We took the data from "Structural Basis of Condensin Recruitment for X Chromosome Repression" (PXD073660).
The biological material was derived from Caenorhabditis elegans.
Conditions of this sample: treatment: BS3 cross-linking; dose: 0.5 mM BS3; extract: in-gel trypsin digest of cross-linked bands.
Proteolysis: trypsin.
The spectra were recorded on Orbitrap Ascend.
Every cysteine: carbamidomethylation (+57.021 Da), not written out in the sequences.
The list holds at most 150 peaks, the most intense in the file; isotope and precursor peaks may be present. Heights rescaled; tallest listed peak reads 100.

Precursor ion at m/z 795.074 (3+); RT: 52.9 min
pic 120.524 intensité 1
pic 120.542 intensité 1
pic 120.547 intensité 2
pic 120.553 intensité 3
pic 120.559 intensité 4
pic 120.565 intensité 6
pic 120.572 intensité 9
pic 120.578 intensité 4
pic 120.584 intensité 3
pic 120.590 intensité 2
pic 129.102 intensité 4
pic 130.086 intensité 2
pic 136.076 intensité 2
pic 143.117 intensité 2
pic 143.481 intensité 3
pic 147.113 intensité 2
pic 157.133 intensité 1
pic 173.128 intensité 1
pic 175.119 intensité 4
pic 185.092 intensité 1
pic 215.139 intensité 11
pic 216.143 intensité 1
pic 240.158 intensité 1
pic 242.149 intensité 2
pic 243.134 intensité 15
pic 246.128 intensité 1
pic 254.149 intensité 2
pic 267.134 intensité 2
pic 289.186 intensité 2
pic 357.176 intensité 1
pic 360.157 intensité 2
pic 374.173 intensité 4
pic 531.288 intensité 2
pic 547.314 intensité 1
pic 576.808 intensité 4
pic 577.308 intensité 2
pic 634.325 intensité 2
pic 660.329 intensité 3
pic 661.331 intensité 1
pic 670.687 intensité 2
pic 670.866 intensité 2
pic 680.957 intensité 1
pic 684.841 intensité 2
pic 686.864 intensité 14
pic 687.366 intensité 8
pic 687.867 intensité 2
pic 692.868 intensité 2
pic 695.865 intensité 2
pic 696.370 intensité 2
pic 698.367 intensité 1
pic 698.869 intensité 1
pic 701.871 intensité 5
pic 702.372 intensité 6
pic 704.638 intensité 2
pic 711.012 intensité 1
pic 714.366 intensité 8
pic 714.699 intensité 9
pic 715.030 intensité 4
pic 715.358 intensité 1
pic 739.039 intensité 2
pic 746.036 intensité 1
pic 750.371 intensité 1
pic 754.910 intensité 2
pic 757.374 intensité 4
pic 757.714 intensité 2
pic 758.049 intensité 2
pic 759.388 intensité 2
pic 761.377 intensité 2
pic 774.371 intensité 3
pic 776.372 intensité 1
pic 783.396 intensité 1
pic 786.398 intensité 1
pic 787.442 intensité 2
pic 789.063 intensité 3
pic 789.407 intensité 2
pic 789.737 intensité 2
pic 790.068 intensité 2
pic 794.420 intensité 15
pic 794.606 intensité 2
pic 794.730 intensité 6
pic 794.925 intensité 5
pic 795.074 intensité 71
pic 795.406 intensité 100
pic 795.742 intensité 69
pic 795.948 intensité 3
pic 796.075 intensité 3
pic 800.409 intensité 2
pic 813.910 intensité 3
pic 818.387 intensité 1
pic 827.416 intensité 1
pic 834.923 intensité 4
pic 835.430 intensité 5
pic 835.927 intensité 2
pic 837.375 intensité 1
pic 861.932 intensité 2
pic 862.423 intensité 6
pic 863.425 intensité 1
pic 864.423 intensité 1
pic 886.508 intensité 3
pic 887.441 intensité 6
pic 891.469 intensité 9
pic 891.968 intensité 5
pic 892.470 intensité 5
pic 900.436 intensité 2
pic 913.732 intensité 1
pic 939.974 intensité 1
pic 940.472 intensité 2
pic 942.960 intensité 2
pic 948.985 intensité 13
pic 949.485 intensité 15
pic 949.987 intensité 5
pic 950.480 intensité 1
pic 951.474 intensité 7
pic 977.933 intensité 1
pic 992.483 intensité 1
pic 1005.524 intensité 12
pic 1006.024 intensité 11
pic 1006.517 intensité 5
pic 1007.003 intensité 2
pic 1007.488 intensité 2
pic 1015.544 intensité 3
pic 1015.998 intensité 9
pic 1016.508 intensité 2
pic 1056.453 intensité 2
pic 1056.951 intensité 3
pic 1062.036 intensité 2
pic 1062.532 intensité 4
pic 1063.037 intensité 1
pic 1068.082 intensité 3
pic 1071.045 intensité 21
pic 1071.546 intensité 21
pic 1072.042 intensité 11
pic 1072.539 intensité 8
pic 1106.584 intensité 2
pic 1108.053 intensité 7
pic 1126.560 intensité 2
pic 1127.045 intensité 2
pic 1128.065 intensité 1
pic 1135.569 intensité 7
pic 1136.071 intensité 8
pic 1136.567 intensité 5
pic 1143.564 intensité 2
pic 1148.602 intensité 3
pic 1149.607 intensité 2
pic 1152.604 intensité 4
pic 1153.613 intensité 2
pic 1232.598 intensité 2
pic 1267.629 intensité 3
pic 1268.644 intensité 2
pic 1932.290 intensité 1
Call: IEMLDLCLKDHEVNIRDAAK
Confidence: almost certain, 99%
Modifications: only the fixed ones
Formula: C101H171N29O33S2
Matched intensity: 68%
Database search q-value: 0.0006
Measured neutral mass: 2382.200 Da
Interpreted peaks: 129.10: y1-18, 130.09: y1-17, 147.11: y1, 215.14: a2, 216.14: a2+i, 243.13: b2, 289.19: y3, 360.16: MLD internal, 374.17: b3, 576.81: y10^2, 577.31: y10^2+i, 634.33: y11^2, 670.69: y17^3, 684.84: b11^2, 698.37: y12^2, 698.87: y12^2+i, 714.37: y18^3, 714.70: y18^3+i, 715.03: y18^3+2i, 715.36: y18^3+3i, 754.91: y13^2, 757.37: y19^3, 757.71: y19^3+i, 758.05: y19^3+2i, 787.44: y7, 789.06: p-18^3, 789.41: p-17^3, 789.74: p-17^3+i, 790.07: p-17^3+2i, 795.07: p^3, 795.41: p^3+i, 795.74: p^3+2i, 796.08: p^3+3i, 834.92: y14^2, 835.43: y14^2+i, 835.93: y14^2+2i, 886.51: y8, 891.47: y15^2, 891.97: y15^2+i, 892.47: y15^2+2i, 939.97: y16-18^2, 940.47: y16-18^2+i, 948.99: y16^2, 949.49: y16^2+i, 949.99: y16^2+2i, 1005.52: y17^2, 1006.02: y17^2+i, 1015.54: y9, 1062.04: y18-18^2, 1062.53: y18-17^2, 1063.04: y18-17^2+i, 1071.05: y18^2, 1071.55: y18^2+i, 1072.04: y18^2+2i, 1072.54: y18^2+3i, 1126.56: y19-18^2, 1127.05: y19-17^2, 1135.57: y19^2, 1136.07: y19^2+i, 1136.57: y19^2+2i, 1152.60: y10, 1153.61: y10+i, 1267.63: y11